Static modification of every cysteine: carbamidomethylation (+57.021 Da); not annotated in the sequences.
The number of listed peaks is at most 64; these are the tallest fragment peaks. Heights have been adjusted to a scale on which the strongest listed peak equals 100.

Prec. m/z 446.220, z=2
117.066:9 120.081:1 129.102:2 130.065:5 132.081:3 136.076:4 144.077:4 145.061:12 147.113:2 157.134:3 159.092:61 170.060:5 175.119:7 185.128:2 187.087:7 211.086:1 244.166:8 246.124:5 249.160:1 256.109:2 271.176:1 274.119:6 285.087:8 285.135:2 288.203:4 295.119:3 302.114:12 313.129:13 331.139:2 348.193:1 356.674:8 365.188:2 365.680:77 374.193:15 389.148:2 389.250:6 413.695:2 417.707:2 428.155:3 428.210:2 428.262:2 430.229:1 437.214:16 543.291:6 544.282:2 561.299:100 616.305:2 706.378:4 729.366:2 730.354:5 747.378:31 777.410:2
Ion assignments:
- a2, 117.066
- b2, 145.061
- Imm-W, 159.092
- y1, 175.119
- internal SW-CO, 246.124
- internal SW-H2O, 256.109
- y2-NH3, 271.176
- internal SW, 274.119
- y2, 288.203
- internal WD, 302.114
- b3-H2O, 313.129
- b3, 331.139
- y6-H2O^2+, 365.188
- y6-NH3^2+, 365.680
- y6^2+, 374.193
- internal SWD, 389.148
- y3, 389.250
- y7^2+, 417.707
- b4-H2O, 428.155
- y4-H2O, 428.262
- parent-H2O^2+, 437.214
- y5-H2O, 543.291
- y5, 561.299
- y6-H2O, 729.366
- y6-NH3, 730.354
- y6, 747.378
Proposed peptide: GSWDGTLR, probability 99%
Chemical formula: C38H58N12O13
Calculated monoisotopic mass: 890.4246 Da
Matched intensity: 83%

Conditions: Fragmented using HCD. Sample: chemically synthesised peptides.